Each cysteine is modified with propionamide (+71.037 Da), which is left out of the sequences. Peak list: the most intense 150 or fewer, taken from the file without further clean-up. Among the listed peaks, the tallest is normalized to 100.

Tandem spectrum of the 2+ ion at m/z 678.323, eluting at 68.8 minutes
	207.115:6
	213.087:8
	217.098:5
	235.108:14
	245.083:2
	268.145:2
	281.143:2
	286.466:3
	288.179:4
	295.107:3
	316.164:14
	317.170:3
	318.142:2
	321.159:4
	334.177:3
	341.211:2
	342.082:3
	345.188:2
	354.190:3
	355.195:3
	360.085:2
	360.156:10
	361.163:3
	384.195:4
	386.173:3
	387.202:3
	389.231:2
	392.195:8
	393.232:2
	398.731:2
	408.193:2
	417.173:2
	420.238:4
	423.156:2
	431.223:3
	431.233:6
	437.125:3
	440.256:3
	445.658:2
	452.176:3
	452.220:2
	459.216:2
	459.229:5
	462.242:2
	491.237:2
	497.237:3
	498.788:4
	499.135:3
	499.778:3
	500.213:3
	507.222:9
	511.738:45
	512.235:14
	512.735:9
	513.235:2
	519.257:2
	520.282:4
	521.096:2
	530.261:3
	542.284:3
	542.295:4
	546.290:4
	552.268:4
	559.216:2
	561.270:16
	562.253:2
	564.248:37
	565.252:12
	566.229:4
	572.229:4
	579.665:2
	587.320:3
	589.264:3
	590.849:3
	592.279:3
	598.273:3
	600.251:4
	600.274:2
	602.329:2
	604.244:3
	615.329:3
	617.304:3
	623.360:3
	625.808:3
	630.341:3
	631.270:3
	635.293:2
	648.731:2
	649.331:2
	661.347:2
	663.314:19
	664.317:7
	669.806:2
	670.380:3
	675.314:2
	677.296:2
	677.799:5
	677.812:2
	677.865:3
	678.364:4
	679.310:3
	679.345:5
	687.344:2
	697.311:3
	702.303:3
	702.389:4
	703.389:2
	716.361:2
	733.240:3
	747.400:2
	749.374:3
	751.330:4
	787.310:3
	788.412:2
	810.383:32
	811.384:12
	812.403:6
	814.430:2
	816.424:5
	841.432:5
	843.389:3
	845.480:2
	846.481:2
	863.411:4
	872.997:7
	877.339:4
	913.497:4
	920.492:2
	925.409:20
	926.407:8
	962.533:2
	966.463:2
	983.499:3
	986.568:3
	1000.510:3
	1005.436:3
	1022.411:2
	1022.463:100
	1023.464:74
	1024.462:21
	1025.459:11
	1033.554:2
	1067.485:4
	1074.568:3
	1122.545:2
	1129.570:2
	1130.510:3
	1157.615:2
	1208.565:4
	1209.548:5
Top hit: FSVPDFVGDACK, probability 99%
Modifications: only the fixed ones | Chemical formula: C61H90N14O19S | Monoisotopic mass: 1354.6227 Da | Matched intensity: 62% | Cleavages seen: 10 of 11 | Taxon: Homo sapiens | Termini: one end was not made by the enzyme | Residues whose order the peaks leave open: C11-K12
Assigned peaks:
* 1022.46 = y9
* 1023.46 = y9 iso1
* 511.74 = y9^2+
* 564.25 = y5
* 810.38 = y7
* 1024.46 = y9 iso2
* 925.41 = y8
* 663.31 = y6
* 561.27 = y10^2+
* 512.24 = y9^2+ iso1
* 235.11 = b2
* 316.16 = b3-18
* 565.25 = y5 iso1
* 811.38 = y7 iso1
* 1025.46 = y9 iso3
* 360.16 = internal PDF
* 507.22 = y4
* 512.74 = y9^2+ iso2
* 213.09 = internal PD
* 392.20 = y3
* 926.41 = y8 iso1
* 664.32 = y6 iso1
* 207.12 = a2
* 431.23 = b4
* 217.10 = b2-18
* 552.27 = y10-18^2+
* 321.16 = y2
* 1208.57 = y11
* 317.17 = b3-18 iso1
* 334.18 = b3
* 631.27 = internal PDFVGD
* 361.16 = internal PDF iso1
* 1005.44 = y9-17
* 675.31 = b6-18
* 669.81 = precursor-17^2+
* 513.24 = y9^2+ iso3

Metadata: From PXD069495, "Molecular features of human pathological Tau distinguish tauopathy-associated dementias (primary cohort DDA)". Sample: Homo sapiens. Experimental condition: material: cerebral cortex; clinical group: Alzheimer disease; extract: sarkosyl-insoluble fraction. Protease for the digest: trypsin. MS/MS acquired on timsTOF Pro.